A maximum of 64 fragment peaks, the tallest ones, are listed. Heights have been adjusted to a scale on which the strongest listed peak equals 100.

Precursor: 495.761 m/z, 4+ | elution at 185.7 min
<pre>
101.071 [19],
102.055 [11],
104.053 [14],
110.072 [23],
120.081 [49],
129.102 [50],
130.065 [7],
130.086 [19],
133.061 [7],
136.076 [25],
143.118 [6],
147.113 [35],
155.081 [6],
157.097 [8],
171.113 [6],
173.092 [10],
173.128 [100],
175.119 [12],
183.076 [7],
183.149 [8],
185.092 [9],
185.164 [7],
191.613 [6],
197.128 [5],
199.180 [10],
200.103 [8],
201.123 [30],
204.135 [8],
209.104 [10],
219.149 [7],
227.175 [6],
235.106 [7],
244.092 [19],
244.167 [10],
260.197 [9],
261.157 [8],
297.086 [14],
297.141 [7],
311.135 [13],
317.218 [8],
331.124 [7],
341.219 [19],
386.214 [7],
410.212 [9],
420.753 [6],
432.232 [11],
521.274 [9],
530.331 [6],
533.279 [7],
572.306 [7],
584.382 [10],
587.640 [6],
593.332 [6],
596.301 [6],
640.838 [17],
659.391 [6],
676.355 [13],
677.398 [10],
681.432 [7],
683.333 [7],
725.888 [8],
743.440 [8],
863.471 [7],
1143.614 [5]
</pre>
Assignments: 147.113 = y1, 204.135 = y2, 317.218 = y3, 1143.614 = y10, 572.306 = y10++, 640.838 = y11++, 676.355 = y12++, 725.888 = y13++, 201.123 = b2, 129.102 = y1-H2O, 130.086 = y1-NH3, 173.128 = a2, 101.071 = imm. Q, 102.055 = imm. E, 110.072 = imm. H
Possible identities:
  SLEAQVAHADQQLRDLGK at M+1	0.90
Mods: none | Elemental formula: C83H139N27O29 | Monoisotopic mass: 1978.0232 Da | Backbone bonds with an ion: 8 of 17 | From protein: Nuclear mitotic apparatus protein 1 (NUMA1, Q14980) | Species: Homo sapiens | Observed mass: 1979.015 Da (M+1 peak) | Order not fixed by the main ion series: S1-L2, E3-Q5, A9-D15

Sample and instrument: Species sampled: Homo sapiens. Sample details: material: cell line; strain: TYKNUCP. Digested with trypsin. Fragmentation was carried out by HCD.